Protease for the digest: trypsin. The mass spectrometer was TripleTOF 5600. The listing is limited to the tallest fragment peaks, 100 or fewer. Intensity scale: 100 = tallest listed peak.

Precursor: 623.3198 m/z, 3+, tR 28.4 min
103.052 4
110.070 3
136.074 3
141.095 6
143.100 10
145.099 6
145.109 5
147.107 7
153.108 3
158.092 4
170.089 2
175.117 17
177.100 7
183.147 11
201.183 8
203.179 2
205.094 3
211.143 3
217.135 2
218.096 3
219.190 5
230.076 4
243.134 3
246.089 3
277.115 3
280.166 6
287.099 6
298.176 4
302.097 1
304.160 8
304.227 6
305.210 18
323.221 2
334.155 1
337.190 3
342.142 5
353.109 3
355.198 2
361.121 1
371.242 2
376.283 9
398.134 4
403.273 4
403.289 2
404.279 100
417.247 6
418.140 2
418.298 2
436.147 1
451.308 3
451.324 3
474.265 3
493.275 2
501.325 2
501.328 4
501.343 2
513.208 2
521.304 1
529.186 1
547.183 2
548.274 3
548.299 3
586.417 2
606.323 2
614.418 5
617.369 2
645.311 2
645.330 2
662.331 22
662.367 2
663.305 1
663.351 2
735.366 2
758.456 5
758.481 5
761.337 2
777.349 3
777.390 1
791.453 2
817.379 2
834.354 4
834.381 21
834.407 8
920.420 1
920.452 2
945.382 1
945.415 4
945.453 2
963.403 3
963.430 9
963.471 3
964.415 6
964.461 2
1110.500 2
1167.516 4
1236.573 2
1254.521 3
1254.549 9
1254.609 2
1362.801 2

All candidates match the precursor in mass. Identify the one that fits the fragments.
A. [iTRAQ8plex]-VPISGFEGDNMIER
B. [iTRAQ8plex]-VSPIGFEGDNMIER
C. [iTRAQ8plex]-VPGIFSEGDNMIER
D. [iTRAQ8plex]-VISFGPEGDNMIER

Choose A, [iTRAQ8plex]-VPISGFEGDNMIER.

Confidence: very high
Peak annotations: 404.28 is b1, 662.33 is y5, 834.38 is y7, 175.12 is y1, 963.43 is y8, 376.28 is a1, 1254.55 is y11, 304.16 is y2, 417.25 is y3, 287.10 is internal GDN, 280.17 is internal PIS-H2O, 614.42 is b3, 758.48 is b5, 158.09 is y1-NH3, 1167.52 is y10, 501.33 is b2, 298.18 is internal PIS, 945.42 is y8-H2O, 230.08 is internal DN, 211.14 is internal PI, 777.35 is y6, 243.13 is internal IE, 418.14 is internal GDNM, 645.31 is y5-NH3, 586.42 is a3, 355.20 is internal PISG, 1110.50 is y9, 302.10 is internal EGD, 361.12 is internal DNM